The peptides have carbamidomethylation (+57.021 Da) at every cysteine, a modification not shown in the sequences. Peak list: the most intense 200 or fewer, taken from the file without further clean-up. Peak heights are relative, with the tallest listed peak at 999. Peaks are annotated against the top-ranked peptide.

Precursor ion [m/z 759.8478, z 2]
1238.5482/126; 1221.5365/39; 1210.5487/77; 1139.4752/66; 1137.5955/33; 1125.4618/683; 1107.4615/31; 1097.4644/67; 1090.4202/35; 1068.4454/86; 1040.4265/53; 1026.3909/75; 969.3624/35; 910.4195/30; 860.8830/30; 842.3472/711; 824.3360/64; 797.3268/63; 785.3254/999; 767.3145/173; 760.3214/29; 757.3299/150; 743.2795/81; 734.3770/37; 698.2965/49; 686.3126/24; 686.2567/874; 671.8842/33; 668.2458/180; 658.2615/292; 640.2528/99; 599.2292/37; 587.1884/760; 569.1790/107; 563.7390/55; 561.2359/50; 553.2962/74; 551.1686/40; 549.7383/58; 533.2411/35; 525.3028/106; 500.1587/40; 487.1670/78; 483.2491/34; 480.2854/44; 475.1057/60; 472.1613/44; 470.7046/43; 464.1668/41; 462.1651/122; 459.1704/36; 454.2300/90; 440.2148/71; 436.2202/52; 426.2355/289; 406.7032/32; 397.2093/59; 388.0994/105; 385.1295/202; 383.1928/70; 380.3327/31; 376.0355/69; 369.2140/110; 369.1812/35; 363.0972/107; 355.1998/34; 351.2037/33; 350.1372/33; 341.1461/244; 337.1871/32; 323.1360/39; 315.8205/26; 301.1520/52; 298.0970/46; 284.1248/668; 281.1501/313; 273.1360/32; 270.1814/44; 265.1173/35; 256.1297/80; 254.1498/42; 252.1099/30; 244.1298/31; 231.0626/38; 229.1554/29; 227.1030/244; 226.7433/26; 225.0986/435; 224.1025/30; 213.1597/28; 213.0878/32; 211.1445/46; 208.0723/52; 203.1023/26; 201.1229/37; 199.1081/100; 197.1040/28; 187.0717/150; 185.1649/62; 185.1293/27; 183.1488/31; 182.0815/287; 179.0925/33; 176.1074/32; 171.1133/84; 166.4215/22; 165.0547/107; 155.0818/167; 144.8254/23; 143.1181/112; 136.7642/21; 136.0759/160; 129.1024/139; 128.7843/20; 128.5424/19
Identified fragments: {"182.08": "y1", "281.15": "y2", "734.38": "y7", "225.10": "b2", "385.13": "b3", "472.16": "b4", "587.19": "b5", "686.26": "b6", "785.33": "b7", "842.35": "b8", "1068.45": "b10", "1125.46": "b11", "1238.55": "b12", "569.18": "b5-H2O", "668.25": "b6-H2O", "767.31": "b7-H2O", "824.34": "b8-H2O", "1107.46": "b11-H2O", "197.10": "a2", "658.26": "a6", "757.33": "a7", "1097.46": "a11", "1210.55": "a12", "143.12": "internal GI-CO", "155.08": "internal GP", "171.11": "internal GI", "185.16": "internal IV-CO", "187.07": "internal EG", "199.11": "internal PE-CO", "213.16": "internal IV", "227.10": "internal PE", "254.15": "internal VGP", "270.18": "internal GIV", "284.12": "internal GPE", "298.10": "internal HC", "341.15": "internal GPEG", "363.10": "internal CSD", "383.19": "internal VGPE", "397.21": "internal PEGI", "462.17": "internal CSDV", "500.16": "internal HCSD", "136.08": "Imm-Y"}
Call: SHCSDVVGPEGIVY
Chance of being right: 99%
Mods: only the fixed ones | Precursor error: -0.7 ppm | Matched intensity: 72% | Cleavages seen: 11 of 13 | Source protein: rRNA 2'-O-methyltransferase fibrillarin (fib-1, Q22053) | Residues: 206-219 | Species: Caenorhabditis elegans | Termini: one end was not made by the enzyme | Order taken from the database: S1-H2, P9-E10

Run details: The sample derives from Caenorhabditis elegans. Conditions of this sample: strain: syp-4::ha(ie29); gfp::cosa-1(meIs8); genotype: HA-tagged SYP-4, GFP-tagged COSA-1; material: meiotic nuclei from germline; time: young adult (48 hours after L1); medium: peptone-enriched nematode growth medium with E. coli OP50; treatment: bait: anti-HA antibody (SYP-4::HA); extract: anti-HA immunoprecipitation, in-gel digestion. Enzymatic digestion was performed using chymotrypsin.